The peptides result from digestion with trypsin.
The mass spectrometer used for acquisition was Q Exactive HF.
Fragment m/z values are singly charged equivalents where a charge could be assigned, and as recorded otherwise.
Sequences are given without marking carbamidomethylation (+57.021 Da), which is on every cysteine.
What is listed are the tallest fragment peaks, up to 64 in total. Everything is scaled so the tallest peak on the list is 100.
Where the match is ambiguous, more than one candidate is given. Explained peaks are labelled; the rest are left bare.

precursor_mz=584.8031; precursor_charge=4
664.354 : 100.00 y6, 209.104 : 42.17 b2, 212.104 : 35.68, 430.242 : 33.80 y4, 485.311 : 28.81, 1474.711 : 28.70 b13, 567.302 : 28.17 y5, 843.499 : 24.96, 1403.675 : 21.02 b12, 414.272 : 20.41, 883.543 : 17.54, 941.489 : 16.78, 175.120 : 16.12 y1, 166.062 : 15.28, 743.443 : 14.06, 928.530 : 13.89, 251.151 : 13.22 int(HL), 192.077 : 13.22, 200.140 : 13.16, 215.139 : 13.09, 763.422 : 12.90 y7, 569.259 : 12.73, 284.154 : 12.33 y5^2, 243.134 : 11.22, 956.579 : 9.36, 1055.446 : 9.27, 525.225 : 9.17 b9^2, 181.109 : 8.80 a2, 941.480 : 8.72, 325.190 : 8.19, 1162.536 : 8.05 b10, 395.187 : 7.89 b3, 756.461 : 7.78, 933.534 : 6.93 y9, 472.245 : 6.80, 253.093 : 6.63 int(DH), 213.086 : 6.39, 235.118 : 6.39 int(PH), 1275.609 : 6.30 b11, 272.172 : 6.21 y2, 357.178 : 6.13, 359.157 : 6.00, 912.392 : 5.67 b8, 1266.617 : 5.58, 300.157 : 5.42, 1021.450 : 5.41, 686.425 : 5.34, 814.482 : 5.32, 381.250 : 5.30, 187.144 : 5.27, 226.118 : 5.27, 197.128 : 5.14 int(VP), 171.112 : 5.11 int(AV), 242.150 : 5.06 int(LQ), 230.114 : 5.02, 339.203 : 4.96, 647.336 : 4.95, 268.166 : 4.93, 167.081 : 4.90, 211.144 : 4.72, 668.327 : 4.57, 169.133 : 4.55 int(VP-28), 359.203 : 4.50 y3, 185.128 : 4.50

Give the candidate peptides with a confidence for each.
AHWETTADHLLQAVVPHASPR (very high)

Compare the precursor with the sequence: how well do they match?
m/z calculated: 584.8028. Resulting error: +0.5 ppm.

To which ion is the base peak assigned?
The peak at m/z 664.354 belongs to y6, i.e. the last 6 residues (PHASPR), charge 1+.

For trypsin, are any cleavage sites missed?
No missed sites.

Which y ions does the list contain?
y1, y2, y3, y4, y5, y6, y7 and y9.